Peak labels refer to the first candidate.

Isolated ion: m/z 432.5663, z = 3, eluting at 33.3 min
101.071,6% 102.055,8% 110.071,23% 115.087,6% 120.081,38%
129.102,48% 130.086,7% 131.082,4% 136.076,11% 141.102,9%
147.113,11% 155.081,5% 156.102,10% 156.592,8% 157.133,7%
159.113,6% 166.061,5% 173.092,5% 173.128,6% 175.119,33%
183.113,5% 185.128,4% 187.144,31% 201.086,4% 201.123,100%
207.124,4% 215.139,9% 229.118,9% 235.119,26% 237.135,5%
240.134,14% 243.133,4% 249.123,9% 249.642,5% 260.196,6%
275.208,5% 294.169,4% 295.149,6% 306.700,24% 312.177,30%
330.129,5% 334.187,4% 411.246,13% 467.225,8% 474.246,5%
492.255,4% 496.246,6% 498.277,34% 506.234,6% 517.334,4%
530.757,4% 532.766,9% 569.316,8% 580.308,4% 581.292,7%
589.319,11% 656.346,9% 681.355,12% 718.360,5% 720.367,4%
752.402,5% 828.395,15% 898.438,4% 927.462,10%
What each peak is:
102.055	immonium E
129.102	y_1-H2O
130.086	y_1-NH3
136.076	immonium Y
147.113	y_1
187.144	a_2
215.139	b_2
275.208	y_2
517.334	y_4
532.766	y_9-NH3 2+
589.319	y_10-NH3 2+
Best hit: TLEANSYLEKK (probable, 90%)
Modified residues: none
Calculated monoisotopic mass: 1294.6769 Da
Mass error: +0.1 ppm
Explained intensity: 20%
Bonds covered: 4 of 10
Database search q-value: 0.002
Observed mass: 1294.677 Da
Residues the ladder does not order: T1-L2, E3-Y7, L8-E9

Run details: This one is from Drosophila melanogaster. The digesting enzyme was trypsin. For these measurements the instrument was Q Exactive and fragmentation was done by HCD.